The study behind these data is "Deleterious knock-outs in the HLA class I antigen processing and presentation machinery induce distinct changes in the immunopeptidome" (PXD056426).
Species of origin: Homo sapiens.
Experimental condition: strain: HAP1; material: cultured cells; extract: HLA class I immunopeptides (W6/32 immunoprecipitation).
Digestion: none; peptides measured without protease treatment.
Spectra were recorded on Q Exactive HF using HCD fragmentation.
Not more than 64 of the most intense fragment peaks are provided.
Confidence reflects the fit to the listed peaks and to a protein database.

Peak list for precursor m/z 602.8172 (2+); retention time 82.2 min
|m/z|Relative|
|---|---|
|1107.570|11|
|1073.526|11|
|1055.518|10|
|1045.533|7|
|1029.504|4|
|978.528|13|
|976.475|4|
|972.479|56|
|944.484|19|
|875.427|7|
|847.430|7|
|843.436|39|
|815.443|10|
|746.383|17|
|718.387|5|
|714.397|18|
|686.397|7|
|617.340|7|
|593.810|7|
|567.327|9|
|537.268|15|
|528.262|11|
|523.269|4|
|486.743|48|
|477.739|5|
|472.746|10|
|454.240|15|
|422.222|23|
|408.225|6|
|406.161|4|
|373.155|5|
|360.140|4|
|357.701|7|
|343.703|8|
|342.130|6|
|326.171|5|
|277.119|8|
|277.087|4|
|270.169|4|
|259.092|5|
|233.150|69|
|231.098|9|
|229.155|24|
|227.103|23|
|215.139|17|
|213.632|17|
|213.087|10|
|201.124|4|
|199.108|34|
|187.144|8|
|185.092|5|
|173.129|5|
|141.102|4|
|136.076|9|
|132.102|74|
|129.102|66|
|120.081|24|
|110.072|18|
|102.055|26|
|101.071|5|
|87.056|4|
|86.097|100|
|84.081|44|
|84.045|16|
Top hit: PEARIFEETL
Assignment confidence: 0.99
Mods: none | Precursor error: +5.2 ppm | Explained intensity: 71% | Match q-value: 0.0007 | Protein match: BTB/POZ domain-containing adapter for CUL3-mediated RhoA degradation protein 1 (KCTD13, Q8WZ19) | Protein positions: 255-264 | Species: Homo sapiens | Residues whose order the peaks leave open: A3-R4
Peaks accounted for: 132.102 is y1 | 233.150 is y2 | 978.528 is y8 | 1107.570 is y9 | 227.103 is b2 | 454.240 is b4 | 567.327 is b5 | 714.397 is b6 | 357.701 is b6++ | 843.436 is b7 | 422.222 is b7++ | 972.479 is b8 | 486.743 is b8++ | 1073.526 is b9 | 537.268 is b9++ | 215.139 is y2-H2O | 477.739 is b8-H2O++ | 1055.518 is b9-H2O | 528.262 is b9-H2O++ | 199.108 is a2 | 686.397 is a6 | 815.443 is a7 | 944.484 is a8 | 1045.533 is a9 | 593.810 is parent-H2O++ | 213.087 is internal ET-H2O | 231.098 is internal ET | 259.092 is internal EE | 277.119 is internal FE | 342.130 is internal EET-H2O | 360.140 is internal EET | 406.161 is internal FEE | 84.045 is Imm-E-H2O | 86.097 is Imm-L/I | 102.055 is Imm-E | 120.081 is Imm-F